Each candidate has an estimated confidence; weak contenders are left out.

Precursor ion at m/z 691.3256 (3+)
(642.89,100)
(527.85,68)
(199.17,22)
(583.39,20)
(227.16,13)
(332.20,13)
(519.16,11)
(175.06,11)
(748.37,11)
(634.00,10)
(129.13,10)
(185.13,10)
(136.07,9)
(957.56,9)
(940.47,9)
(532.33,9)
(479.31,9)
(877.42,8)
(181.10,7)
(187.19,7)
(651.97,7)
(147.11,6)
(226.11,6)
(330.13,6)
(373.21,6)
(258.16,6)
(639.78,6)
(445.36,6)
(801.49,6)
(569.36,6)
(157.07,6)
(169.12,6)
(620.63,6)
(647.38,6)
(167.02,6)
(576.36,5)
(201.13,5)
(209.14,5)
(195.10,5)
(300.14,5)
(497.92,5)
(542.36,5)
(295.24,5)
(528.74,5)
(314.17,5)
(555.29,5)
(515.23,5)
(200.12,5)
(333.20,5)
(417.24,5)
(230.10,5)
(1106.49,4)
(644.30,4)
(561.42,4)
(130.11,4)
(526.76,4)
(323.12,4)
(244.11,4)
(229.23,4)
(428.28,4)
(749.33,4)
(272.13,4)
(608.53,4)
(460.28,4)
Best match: none found
Measured neutral mass: 2070.955 Da

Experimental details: Derived from Mus musculus. Spectra were acquired on Orbitrap Fusion Lumos. Fragments were measured at unit resolution, so match them within 0.5 m/z.